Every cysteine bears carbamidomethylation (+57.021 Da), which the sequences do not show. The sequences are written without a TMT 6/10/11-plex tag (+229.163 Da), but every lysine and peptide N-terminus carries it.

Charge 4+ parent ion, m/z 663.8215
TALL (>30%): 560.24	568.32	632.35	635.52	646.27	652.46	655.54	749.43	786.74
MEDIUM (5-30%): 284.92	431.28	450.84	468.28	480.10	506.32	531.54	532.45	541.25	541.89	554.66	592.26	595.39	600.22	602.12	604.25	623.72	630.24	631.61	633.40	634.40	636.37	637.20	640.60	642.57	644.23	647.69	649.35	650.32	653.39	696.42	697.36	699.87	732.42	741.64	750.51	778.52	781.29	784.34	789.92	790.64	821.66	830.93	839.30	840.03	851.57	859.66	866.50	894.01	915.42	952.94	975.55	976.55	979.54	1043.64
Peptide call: EFENPEVPREDQ(+0.98)QQQHQQR - long shot, 25%; EFENPEVPREDQQQQ(+0.98)HQQR - long shot, 25%; EFENPEVPREDQQQ(+0.98)QHQQR - long shot, 25%; EFENPEVPREDQQ(+0.98)QQHQQR - long shot, 20%
Same sequence; the site is what is uncertain.
Taxon: Homo sapiens; Precursor neutral mass: 2651.257 Da
Peaks accounted for for the first candidate:
y3: 431.28
y4: 568.32
y5: 696.42
y12++: 789.92
y13+++: 560.24
b2: 506.32
b4: 749.43
b6: 975.55
b11++: 786.74
b9-H2O++: 655.54
b3 or y15+++: 635.52
b4-NH3 or y11-H2O++: 732.42
y11++ or b16+++: 741.64
b4 isotope: 750.51
b6 isotope: 976.55

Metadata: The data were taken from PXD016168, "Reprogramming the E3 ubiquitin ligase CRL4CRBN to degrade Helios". Sample organism: Homo sapiens. Peptides were generated by digestion with trypsin. Spectra were acquired by CID fragmentation; the instrument was Orbitrap Fusion Lumos. Expect fragment mass errors of up to 0.5 m/z.